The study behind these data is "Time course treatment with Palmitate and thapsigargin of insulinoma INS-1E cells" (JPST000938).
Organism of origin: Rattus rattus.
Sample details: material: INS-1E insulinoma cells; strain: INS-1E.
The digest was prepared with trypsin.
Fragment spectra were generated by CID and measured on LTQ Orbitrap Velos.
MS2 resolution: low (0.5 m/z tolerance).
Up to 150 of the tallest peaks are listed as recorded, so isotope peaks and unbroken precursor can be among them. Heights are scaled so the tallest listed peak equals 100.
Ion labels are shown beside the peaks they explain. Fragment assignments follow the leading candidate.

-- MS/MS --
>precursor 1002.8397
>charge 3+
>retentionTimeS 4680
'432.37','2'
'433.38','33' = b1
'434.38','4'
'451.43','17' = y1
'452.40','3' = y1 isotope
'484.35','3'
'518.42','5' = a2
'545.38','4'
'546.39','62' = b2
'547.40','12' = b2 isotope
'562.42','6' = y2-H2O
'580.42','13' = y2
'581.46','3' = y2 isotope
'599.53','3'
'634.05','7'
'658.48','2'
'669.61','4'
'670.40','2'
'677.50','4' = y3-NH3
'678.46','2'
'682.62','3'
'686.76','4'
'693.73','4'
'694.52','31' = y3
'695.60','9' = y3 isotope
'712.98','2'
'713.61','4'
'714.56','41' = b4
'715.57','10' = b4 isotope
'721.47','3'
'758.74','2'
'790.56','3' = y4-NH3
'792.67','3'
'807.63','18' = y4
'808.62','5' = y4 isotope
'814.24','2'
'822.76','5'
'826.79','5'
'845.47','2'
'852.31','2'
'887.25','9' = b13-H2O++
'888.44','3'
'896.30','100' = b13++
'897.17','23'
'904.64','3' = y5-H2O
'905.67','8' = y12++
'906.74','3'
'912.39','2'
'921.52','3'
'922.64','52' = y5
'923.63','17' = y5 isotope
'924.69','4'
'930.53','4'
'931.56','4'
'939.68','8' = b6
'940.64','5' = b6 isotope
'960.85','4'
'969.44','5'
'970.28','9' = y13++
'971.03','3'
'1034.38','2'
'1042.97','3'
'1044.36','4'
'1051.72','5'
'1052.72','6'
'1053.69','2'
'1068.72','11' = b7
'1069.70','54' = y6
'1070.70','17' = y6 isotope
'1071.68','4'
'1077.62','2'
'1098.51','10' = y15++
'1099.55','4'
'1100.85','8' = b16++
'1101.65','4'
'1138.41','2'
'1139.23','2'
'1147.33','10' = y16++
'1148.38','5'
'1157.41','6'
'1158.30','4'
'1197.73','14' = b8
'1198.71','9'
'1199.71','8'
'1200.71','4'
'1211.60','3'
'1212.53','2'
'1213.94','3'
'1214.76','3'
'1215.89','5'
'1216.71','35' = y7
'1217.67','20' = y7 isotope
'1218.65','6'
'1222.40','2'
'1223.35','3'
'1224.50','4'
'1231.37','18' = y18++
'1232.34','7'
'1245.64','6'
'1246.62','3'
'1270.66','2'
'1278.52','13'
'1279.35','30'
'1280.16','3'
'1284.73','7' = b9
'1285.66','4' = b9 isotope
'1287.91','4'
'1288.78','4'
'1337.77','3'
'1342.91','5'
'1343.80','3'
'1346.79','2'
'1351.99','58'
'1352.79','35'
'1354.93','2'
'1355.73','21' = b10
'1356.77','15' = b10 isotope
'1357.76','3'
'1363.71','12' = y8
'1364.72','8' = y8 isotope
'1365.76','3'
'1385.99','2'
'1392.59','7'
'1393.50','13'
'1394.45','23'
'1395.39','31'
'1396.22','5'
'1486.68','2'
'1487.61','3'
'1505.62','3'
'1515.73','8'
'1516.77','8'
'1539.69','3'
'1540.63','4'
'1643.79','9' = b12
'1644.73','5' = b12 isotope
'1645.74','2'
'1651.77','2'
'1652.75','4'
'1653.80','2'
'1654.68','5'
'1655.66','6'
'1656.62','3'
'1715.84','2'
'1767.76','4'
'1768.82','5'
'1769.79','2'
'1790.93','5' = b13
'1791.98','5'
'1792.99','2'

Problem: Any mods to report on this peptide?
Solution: Yes, it bears an iTRAQ 8-plex tag on the N-terminus, carbamidomethylation on C11 and an iTRAQ 8-plex tag on K20.

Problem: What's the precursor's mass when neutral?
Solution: The expression (m/z − 1.00728) × 3 evaluates to 3005.497 Da.

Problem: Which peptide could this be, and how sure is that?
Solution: (itraq8)-QIPAPQEESAC(cam)QFFFDLNEK(itraq8), 0.99

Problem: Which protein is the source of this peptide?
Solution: CWF19-like protein 1 (Cwf19l1, A6JHE9, Rattus norvegicus), residues 278 to 297.

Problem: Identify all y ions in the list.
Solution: y1, y2, y3, y4, y5, y6, y7, y8, y12, y13, y15, y16 and y18.